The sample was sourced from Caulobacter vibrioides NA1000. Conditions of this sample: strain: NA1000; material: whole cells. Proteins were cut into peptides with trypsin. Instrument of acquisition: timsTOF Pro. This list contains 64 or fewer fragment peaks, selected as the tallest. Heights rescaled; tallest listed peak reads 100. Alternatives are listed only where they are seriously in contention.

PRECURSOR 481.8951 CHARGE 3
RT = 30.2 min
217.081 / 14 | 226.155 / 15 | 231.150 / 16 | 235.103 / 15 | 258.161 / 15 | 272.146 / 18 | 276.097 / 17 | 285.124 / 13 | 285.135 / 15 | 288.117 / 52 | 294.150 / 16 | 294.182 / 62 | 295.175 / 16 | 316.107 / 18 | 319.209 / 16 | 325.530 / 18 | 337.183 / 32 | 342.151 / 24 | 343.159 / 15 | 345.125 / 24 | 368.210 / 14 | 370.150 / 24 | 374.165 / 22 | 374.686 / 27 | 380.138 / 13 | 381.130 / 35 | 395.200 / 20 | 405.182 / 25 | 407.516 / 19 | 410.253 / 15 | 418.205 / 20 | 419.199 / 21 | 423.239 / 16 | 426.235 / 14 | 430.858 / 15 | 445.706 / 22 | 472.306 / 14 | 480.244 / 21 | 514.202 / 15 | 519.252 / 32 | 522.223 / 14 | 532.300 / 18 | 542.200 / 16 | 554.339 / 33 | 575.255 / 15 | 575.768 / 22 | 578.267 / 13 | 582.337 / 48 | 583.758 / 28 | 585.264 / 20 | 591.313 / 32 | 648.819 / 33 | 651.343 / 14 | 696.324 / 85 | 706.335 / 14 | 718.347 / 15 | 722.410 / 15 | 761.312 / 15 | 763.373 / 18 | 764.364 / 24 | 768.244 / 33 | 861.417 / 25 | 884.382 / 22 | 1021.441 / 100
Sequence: FKFHGMSEADFK, almost certain
Formula: C67H94N16O18S
Calculated mass: 1442.6653 Da
Precursor error: -1.2 ppm
Matched intensity: 29%
Bonds covered: 6 of 11
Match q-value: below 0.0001
Protein: Ubiquinol oxidase subunit 2 (qoxA, A0A0H3C994)
Species: Caulobacter vibrioides
Measured neutral mass: 1442.663 Da
Order not shown by the fragments: F1-F3, G5-M6, A9-D10, F11-K12
Peak identities: y2 (294.182), y4 (480.244), y6 (696.324), y8 (884.382), y9 (1021.441), b3 (423.239), b6^2 (374.686), b7^2 (418.205), y7-H2O^2 (405.182), b2-H2O (258.161), internal SEA (288.117)